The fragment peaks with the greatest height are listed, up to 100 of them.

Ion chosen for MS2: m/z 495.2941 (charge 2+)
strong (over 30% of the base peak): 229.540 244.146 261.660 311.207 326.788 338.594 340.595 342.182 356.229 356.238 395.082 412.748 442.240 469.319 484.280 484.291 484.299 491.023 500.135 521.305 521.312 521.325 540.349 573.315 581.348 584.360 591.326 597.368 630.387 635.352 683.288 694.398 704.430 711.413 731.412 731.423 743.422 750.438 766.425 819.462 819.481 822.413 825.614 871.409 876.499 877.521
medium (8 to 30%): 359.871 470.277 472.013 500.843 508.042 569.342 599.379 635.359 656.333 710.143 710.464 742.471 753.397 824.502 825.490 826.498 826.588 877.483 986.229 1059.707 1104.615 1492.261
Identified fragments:
521.305	y4
635.352	y5 +N
819.481	y7 +AL
876.499	y8 +G
597.368	b6
710.464	b7 +I
824.502	b8 +N
412.748	b8^2
731.412	y6-NH3
Candidates:
1. IGALNKINF: leaning
2. LGQGKINIF: doubtful
More than one peptide fits the precursor and some of the fragments.
Measured neutral mass: 988.574 Da

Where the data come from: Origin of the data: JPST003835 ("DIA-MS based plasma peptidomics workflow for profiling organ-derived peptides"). Organism(s): Mus musculus. Experimental condition: material: plasma; extract: endogenous peptide extract. Prep note: protease digestion skipped. Analysis was carried out on timsTOF HT.